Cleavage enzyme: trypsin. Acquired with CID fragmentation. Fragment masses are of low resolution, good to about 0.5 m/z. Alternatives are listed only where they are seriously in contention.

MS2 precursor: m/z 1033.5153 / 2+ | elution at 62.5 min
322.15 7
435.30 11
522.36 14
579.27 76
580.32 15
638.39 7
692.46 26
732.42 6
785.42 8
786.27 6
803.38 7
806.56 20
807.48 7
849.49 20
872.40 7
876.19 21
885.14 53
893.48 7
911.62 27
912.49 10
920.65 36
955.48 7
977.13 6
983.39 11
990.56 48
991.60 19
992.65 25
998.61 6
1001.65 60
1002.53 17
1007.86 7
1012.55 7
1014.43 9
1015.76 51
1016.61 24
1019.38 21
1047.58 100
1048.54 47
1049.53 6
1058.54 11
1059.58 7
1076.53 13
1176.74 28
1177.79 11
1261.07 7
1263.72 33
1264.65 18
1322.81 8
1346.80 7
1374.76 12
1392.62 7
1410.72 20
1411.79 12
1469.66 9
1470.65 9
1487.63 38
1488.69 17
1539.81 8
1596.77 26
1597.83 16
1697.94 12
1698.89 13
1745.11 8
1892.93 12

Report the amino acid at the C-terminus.
Residue: arginine (R).

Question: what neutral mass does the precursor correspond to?
Multiplying (m/z − 1.00728) by 2 gives a neutral mass of 2065.016 Da.

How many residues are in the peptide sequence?
A total of 20 residues.

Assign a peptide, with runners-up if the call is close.
LLAATGEM(ox)SEGPSNIGSIFR (almost certain, 99%)

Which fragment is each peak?
322.15 y2+, 435.30 y3+, 522.36 y4+, 579.27 y5+, 692.46 y6+, 806.56 y7+, 893.48 y8+, 990.56 y9+, 1047.58 y10+, 1176.74 y11+, 1263.72 y12+, 1410.72 y13+, 1539.81 y14+, 1596.77 y15+, 1697.94 y16+, 849.49 y16++, 885.14 y17++, 920.65 y18++, 977.13 y19++, 803.38 b8+, 1019.38 b10+, 1076.53 b11+, 1374.76 b14+, 1487.63 b15+, 1745.11 b18+, 1392.62 y13-H2O+, 876.19 y17-H2O++, 911.62 y18-H2O++, 638.39 b7-H2O+, 785.42 b8-H2O+, 872.40 b9-H2O+, 1001.65 b10-H2O+, 1058.54 b11-H2O+, 1469.66 b15-H2O+, 1470.65 b15-NH3+, 1346.80 a14+, 580.32 y5+ 13C, 807.48 y7+ 13C, 991.60 y9+ 13C, 1002.53 b10-H2O+ 13C, 1048.54 y10+ 13C, 1059.58 b11-H2O+ 13C, 1177.79 y11+ 13C, 1264.65 y12+ 13C, 1411.79 y13+ 13C, 1488.69 b15+ 13C, 1597.83 y15+ 13C, 1698.89 y16+ 13C

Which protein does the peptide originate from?
Oligopeptidase F (SAMN02745229_00304, A0A1M5QH76, Butyrivibrio fibrisolvens), residues 160 to 179.

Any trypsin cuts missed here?
None were missed.

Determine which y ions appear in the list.
y2, y3, y4, y5, y6, y7, y8, y9, y10, y11, y12, y13, y14, y15, y16, y17, y18 and y19.